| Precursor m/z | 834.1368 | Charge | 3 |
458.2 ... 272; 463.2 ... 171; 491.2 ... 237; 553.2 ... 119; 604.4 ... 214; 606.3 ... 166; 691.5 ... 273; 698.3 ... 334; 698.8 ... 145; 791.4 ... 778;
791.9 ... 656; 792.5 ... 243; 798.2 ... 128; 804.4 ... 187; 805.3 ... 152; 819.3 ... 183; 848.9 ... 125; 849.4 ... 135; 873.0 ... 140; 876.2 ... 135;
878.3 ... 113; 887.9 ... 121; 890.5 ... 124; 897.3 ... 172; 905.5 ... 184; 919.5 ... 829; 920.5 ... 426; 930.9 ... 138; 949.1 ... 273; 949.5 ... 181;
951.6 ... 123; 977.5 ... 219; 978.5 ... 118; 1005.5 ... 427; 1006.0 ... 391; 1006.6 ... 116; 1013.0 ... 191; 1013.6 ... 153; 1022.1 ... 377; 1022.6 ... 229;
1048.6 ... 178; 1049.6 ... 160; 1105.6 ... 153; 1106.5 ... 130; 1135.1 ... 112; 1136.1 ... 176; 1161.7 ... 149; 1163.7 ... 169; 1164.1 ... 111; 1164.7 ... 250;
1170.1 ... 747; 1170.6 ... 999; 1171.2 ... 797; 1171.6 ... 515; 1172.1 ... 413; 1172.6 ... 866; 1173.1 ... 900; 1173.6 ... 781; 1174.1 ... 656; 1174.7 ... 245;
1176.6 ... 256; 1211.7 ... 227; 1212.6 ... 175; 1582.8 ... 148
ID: (tmtpro)-WLSIN(deam)GEAIYASK(tmtpro)PWR, 98%
PTMs: a TMTpro tag on the N-terminus, deamidation on N5 and a TMTpro tag on K13 | Precursor error: +4.6 ppm | Explained intensity: 38% | Bonds covered: 13 of 15
Matched peaks: 458.2 (y3), 890.5 (y4), 977.5 (y5), 1048.6 (y6), 1211.7 (y7), 606.3 (y7²⁺), 698.3 (y9²⁺), 791.4 (y11²⁺), 849.4 (y12²⁺), 905.5 (y13²⁺), 949.1 (y14²⁺), 1005.5 (y15²⁺), 491.2 (b1), 604.4 (b2), 691.5 (b3), 804.4 (b4), 919.5 (b5), 1105.6 (b7), 1176.6 (b8), 1022.1 (b13²⁺), 1163.7 (b15²⁺), 1013.0 (b13-H2O²⁺), 463.2 (a1), 920.5 (b5+i), 978.5 (y5+i), 1106.5 (b7+i), 1212.6 (y7+i)

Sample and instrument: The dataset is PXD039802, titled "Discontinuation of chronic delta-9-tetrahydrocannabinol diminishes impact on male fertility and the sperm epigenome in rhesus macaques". The sample under study is from Macaca mulatta. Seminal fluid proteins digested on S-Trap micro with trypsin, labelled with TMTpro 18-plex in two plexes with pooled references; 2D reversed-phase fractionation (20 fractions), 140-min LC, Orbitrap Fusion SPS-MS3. The sample: run type: fraction series; material: seminal fluid; mixed conditions: pre-THC, moderate THC, heavy THC and post-discontinuation samples plus pooled reference. Digested with trypsin. Recorded on Orbitrap Fusion. Fragment masses are of low resolution, good to about 0.5 m/z.